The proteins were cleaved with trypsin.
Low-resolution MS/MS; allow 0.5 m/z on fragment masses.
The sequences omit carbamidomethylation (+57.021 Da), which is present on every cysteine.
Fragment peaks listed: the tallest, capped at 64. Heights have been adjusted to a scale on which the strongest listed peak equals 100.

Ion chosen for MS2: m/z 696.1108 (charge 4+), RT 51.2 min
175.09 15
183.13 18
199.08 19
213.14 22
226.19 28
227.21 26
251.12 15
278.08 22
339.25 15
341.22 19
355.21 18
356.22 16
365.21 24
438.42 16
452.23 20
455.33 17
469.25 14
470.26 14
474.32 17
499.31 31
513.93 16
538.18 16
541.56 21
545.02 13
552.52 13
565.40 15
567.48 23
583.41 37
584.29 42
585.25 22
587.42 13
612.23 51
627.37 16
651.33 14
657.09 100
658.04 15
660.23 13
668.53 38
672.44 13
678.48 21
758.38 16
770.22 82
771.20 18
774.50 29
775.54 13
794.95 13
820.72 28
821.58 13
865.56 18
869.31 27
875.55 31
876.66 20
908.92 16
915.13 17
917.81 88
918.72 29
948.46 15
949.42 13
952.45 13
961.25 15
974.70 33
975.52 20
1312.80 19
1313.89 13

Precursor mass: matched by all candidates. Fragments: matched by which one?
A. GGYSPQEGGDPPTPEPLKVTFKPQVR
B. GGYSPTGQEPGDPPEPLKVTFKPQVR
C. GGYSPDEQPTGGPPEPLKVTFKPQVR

A, namely GGYSPQEGGDPPTPEPLKVTFKPQVR.

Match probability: 99%
Fragment matches:
- 175.09: y1
- 499.31: y4
- 627.37: y5
- 774.50: y6
- 875.55: y7
- 438.42: y7 2+
- 974.70: y8
- 1312.80: y11
- 657.09: y11 2+
- 770.22: y13 2+
- 513.93: y13 3+
- 820.72: y14 2+
- 869.31: y15 2+
- 917.81: y16 2+
- 612.23: y16 3+
- 278.08: b3
- 365.21: b4
- 948.46: b10
- 758.38: b8-H2O
- 775.54: y6 M+1
- 876.66: y7 M+1
- 975.52: y8 M+1
- 1313.89: y11 M+1